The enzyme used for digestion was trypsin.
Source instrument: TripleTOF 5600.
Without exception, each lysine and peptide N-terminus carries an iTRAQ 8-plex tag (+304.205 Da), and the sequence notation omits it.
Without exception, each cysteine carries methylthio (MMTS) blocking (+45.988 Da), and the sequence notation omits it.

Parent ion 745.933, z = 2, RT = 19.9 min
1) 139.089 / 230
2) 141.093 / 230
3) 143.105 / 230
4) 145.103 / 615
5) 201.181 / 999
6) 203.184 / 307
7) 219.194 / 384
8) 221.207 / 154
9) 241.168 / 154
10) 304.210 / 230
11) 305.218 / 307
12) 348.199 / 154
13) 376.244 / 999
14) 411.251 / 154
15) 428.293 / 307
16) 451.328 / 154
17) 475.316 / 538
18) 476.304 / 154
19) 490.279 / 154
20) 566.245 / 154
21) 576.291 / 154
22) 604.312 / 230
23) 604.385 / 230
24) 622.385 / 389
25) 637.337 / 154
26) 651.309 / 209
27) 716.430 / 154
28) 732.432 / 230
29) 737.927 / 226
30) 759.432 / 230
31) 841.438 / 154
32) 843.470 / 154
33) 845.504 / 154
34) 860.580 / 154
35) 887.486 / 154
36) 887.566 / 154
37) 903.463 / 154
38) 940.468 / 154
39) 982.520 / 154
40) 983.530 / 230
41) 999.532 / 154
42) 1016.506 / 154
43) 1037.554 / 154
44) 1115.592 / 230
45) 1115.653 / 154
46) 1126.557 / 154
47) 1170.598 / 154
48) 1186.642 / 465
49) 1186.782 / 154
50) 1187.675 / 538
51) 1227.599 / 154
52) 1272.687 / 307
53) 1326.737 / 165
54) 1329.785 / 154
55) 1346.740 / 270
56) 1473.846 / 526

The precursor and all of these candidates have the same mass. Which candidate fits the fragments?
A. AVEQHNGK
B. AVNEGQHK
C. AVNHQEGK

A, peptide AVEQHNGK. Counting the matched b and y ions gives 8 for A, 4 for B and 4 for C.

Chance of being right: 0.98
Ion assignments: 622.39 = y3 | 759.43 = y4 | 887.49 = y5 | 1115.59 = y7 | 376.24 = b1 | 475.32 = b2 | 732.43 = b4 | 983.53 = b6 | 999.53 = y6-NH3